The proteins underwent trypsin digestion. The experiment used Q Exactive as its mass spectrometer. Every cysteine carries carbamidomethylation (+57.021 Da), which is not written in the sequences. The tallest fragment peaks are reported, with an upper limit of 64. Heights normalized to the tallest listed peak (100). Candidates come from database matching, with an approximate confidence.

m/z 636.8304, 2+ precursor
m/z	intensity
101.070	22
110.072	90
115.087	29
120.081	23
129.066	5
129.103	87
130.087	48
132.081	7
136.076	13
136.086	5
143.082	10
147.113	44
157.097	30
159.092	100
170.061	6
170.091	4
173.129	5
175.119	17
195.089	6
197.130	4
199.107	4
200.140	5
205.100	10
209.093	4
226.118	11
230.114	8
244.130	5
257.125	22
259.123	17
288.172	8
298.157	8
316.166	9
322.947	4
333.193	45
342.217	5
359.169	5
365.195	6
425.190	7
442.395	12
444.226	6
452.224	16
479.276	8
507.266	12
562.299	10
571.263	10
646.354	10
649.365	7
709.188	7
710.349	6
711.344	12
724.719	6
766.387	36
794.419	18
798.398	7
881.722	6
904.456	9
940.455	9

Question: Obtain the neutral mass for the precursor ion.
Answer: Neutral mass = 2 × (m/z − 1.00728) = 1271.646 Da.

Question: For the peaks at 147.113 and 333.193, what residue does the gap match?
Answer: The spacing comes out at 186.080. That corresponds to tryptophan (W), residue mass 186.079.

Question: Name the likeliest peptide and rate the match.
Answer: AAGGLHGFTQWK (0.99)

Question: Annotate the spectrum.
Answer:
- immonium Q, 101.070
- immonium H, 110.072
- a2, 115.087
- immonium F, 120.081
- internal AG, 129.066
- y1-H2O, 129.103
- y1-NH3, 130.087
- b2, 143.082
- y1, 147.113
- immonium W, 159.092
- internal HG, 195.089
- internal TQ, 230.114
- b4, 257.125
- y2-NH3, 316.166
- y2, 333.193
- internal GGLH, 365.195
- y3-NH3, 444.226
- y7²⁺, 452.224
- b6, 507.266
- y4, 562.299
- b8, 711.344
- y6, 766.387
- b10, 940.455

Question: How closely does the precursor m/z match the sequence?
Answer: Compared with the calculated m/z (636.8278), the error amounts to +4.0 ppm.